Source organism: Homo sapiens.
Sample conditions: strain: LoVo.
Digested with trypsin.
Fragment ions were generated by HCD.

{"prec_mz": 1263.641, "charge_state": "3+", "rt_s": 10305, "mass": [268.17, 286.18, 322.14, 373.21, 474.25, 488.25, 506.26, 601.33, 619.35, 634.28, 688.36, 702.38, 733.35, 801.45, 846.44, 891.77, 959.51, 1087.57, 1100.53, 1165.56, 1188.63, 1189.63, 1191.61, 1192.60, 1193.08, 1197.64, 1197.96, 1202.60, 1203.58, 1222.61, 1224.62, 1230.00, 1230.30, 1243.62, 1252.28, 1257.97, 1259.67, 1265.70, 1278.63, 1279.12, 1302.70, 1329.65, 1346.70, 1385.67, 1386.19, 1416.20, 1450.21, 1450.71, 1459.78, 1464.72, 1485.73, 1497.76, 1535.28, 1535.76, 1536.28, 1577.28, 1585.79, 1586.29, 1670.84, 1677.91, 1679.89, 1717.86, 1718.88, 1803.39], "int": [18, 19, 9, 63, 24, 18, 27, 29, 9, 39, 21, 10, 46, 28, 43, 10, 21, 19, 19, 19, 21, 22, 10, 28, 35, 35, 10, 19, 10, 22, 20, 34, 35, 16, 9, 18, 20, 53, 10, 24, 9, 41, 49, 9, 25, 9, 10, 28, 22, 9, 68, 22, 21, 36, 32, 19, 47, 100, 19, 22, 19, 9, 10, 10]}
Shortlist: {"LATYGITVAELTGDHQLC[Carbamidomethyl]KEEISATQIIVC[Carbamidomethyl]TPEK": "99%"}
Calculated monoisotopic mass: 3787.9012 Da
Share of listed intensity explained: 65%
Backbone bonds with an ion: 22 of 33
Protein match: U5 small nuclear ribonucleoprotein 200 kDa helicase (SNRNP200, O75643)
Assigned peaks: b3-18 (268.17) | b3 (286.18) | TYG internal (322.14) | y3 (373.21) | y4 (474.25) | b5-18 (488.25) | b5 (506.26) | b6-18 (601.33) | b6 (619.35) | y5 (634.28) | b7-18 (702.38) | y6 (733.35) | b8-18 (801.45) | y7 (846.44) | y8 (959.51) | y9 (1087.57) | b21(2+) (1165.56) | y10 (1188.63) | y10 iso1 (1189.63) | y20(2+) (1192.60) | p-17(3+) (1257.97) | y11 (1259.67) | y22(2+) (1278.63) | y22(2+) iso1 (1279.12) | y12-17 (1329.65) | y12 (1346.70) | y24(2+) (1385.67) | y25(2+) (1450.21) | y25(2+) iso1 (1450.71) | y13 (1459.78) | y26(2+) (1485.73) | y27(2+) (1535.28) | y28-17(2+) (1577.28) | y28(2+) (1585.79) | y28(2+) iso1 (1586.29) | b16 (1670.84) | y15 (1717.86)